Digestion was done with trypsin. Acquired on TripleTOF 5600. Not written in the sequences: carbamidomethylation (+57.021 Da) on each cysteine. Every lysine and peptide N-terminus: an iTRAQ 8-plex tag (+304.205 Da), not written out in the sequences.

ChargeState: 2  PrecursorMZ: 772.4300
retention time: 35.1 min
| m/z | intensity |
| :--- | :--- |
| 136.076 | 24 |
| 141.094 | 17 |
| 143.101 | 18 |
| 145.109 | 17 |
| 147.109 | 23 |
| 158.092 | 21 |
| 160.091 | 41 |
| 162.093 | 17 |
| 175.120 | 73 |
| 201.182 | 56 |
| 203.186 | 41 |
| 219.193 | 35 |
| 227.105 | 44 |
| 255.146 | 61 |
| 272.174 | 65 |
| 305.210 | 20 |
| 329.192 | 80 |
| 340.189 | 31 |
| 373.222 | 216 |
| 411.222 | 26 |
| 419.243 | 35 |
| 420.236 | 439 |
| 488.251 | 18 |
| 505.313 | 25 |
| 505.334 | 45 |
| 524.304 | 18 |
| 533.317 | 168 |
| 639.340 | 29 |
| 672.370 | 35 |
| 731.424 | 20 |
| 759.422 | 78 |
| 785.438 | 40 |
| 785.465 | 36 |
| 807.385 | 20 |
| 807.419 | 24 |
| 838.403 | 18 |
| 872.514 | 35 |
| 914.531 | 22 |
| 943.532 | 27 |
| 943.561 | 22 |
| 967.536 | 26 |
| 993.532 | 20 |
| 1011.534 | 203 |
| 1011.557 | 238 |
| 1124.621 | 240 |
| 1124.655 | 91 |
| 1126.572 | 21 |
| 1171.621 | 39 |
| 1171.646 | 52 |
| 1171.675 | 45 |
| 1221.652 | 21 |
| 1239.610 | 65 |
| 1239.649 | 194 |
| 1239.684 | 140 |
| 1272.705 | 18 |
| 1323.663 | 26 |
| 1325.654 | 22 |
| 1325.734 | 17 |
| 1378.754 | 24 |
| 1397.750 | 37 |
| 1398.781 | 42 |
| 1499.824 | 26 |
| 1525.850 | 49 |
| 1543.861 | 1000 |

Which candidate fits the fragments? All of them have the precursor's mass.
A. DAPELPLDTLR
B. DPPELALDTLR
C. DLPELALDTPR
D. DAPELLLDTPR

Option C, DLPELALDTPR. Matched b and y fragment ions: 3 for A, 3 for B, 15 for C and 9 for D.

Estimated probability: 99%
Interpreted peaks: y1 = 175.120; y2 = 272.174; y3 = 373.222; y4 = 488.251; y6 = 672.370; y7 = 785.438; y9 = 1011.557; y10 = 1124.621; b1 = 420.236; b2 = 533.317; b4 = 759.422; b5 = 872.514; b6 = 943.532; b8 = 1171.646; b9 = 1272.705; y1-NH3 = 158.092; y2-NH3 = 255.146; y9-H2O = 993.532; a2 = 505.334; a4 = 731.424; prec = 1543.861; LPE internal = 340.189; PELA internal = 411.222; PELALD internal = 639.340